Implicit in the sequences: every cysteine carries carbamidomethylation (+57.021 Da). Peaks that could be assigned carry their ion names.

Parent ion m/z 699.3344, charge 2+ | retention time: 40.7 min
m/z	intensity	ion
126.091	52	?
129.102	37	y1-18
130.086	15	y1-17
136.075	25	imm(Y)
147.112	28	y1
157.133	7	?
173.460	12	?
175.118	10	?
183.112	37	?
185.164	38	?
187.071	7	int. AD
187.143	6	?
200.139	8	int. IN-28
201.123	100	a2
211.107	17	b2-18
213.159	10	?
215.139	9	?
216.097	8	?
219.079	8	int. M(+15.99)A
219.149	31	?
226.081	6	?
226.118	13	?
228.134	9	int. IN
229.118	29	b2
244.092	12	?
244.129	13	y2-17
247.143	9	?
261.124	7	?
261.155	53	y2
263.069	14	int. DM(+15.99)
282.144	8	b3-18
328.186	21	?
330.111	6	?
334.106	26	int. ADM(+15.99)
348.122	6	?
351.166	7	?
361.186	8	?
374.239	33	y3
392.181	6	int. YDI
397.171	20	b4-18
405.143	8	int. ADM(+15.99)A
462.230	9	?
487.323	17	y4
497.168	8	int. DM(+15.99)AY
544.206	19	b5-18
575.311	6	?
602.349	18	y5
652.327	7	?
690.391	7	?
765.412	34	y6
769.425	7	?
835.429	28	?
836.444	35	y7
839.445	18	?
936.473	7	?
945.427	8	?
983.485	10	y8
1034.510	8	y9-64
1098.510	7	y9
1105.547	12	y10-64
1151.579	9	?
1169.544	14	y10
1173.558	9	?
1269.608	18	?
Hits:
  EVADM(+15.99)AYDIINK (almost certain, 99%)
Monoisotopic mass: 1396.6544 Da; Precursor mass error: -0.1 ppm; Share of listed intensity explained: 59%; Backbone bonds with an ion: 10 of 11; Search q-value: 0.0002; Measured neutral mass: 1396.654 Da; Order not fixed by the main ion series: E1-V2
Another precursor seems to contribute: LVDMTPYINNSK, 2+, precursor 697.85. Ions: b2 = 213.159; b3 = 328.186; y4 = 462.230; y5 = 575.311; y7 = 835.429; y8 = 936.473

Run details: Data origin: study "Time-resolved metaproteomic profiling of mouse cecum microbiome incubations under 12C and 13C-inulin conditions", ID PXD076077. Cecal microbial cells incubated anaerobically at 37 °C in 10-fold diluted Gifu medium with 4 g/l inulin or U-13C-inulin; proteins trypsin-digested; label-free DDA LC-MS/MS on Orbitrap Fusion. Proteolytic enzyme: trypsin. Instrument: Orbitrap Fusion; fragmentation: HCD.